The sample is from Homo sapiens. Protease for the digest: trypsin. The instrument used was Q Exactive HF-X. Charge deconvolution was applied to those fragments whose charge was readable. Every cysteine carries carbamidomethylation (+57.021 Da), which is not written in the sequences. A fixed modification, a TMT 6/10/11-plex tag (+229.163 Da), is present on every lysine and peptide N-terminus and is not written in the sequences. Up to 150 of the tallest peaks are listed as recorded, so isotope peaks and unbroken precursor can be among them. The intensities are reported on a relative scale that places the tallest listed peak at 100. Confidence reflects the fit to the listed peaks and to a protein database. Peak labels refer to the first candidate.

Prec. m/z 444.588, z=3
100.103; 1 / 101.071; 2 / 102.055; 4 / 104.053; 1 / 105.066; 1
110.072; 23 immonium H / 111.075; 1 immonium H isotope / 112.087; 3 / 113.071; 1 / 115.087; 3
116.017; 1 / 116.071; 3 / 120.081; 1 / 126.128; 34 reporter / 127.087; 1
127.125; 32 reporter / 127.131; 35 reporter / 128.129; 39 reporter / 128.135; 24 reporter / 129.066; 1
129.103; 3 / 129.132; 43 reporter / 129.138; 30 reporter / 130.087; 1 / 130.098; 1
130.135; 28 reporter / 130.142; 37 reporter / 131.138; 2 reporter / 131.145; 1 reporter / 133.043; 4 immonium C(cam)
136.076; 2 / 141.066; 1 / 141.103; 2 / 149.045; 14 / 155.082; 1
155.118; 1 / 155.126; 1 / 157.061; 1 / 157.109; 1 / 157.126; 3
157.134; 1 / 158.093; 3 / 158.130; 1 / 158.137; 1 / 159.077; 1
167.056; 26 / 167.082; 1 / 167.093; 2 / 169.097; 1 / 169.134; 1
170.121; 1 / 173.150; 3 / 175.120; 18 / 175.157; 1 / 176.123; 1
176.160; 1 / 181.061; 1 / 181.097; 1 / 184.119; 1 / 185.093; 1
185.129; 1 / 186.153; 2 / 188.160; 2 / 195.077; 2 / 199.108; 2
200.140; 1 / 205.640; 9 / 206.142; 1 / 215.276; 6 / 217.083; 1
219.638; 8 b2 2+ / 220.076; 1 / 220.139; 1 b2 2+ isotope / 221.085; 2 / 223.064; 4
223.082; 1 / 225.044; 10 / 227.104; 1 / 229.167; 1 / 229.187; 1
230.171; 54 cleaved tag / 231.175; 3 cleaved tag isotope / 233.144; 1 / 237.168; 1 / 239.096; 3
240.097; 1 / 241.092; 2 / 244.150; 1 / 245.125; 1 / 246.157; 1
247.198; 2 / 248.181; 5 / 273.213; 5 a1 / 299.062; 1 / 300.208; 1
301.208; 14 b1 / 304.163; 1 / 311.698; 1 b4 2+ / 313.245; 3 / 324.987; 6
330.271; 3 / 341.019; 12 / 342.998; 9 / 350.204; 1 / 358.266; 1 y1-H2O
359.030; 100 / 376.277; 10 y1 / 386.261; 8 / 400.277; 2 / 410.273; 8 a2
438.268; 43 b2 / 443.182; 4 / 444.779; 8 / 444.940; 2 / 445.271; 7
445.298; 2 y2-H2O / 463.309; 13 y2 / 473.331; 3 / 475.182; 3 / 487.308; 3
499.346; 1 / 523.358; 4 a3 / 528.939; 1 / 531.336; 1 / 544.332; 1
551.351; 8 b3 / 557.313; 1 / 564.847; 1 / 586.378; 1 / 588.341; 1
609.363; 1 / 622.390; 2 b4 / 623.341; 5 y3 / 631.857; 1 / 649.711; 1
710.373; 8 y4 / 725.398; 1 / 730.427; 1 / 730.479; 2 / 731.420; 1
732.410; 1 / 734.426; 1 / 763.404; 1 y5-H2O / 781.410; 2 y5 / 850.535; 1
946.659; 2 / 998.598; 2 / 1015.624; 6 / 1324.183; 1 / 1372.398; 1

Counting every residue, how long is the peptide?
A total of 8 residues.

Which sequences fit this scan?
* AHLASCSK 0.99

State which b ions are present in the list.
b1, b2, b3 and b4.

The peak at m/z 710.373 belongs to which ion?
The signal at m/z 710.373 is annotated y4: the last 4 residues (SCSK), charge 1+.